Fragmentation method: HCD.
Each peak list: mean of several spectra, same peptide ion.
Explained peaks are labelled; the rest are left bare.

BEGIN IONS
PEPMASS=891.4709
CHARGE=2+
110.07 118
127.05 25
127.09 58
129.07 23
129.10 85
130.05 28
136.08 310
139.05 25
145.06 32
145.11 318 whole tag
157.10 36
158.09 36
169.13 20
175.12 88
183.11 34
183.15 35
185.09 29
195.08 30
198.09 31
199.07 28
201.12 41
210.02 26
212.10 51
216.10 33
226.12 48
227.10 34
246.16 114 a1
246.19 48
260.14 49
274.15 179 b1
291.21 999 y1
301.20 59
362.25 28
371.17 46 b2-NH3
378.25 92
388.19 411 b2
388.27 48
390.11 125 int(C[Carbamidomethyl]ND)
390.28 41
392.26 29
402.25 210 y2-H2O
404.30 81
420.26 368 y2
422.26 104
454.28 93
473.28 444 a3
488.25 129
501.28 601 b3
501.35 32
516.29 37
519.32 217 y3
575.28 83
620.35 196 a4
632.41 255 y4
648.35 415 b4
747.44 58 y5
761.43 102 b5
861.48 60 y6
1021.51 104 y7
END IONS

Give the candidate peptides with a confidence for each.
  [iTRAQ4plex]-ENLFIC[Carbamidomethyl]NDLVEK[iTRAQ4plex] (prob. 99%)

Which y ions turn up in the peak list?
y1, y2, y3, y4, y5, y6 and y7.